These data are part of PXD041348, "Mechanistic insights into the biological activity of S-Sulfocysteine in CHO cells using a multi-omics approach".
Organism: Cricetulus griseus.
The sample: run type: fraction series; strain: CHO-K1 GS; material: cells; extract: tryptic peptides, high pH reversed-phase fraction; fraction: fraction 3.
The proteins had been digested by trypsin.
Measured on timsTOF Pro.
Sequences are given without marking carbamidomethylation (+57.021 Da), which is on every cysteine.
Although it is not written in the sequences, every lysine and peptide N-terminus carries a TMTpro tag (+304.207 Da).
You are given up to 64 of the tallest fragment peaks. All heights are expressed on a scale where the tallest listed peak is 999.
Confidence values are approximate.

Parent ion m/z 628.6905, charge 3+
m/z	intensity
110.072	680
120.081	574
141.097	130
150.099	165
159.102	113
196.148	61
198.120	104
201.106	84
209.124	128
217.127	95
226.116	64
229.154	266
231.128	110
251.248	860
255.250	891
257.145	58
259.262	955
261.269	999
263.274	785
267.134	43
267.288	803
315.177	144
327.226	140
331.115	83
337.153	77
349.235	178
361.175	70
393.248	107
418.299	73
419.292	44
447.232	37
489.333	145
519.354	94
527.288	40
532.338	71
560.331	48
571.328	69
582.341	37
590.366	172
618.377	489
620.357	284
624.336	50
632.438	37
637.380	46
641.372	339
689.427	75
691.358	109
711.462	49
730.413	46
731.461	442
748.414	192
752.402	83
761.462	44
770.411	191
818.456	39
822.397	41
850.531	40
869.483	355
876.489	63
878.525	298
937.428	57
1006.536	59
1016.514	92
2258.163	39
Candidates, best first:
1) IAELFHVEPQLQR, 0.99
Modifications: only the fixed ones
Elemental formula: C80[13C]7H139N21[15N]2O23
Monoisotopic mass: 1883.0590 Da
Precursor error: -4.9 ppm
Explained intensity: 29%
Backbone bonds with an ion: 8 of 12
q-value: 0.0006
Measured neutral mass: 1883.050 Da
Stretches of unproven order: P9-R13
Matched peaks: imm. H at 110.072, imm. F at 120.081, b1 at 418.299, b2 at 489.333, y4-NH3 at 527.288, b3 at 618.377, y5-NH3 at 624.336, y5 at 641.372, b4 at 731.461, y6-H2O at 752.402, y6 at 770.411, a5 at 850.531, y7 at 869.483, b5 at 878.525, y8 at 1006.536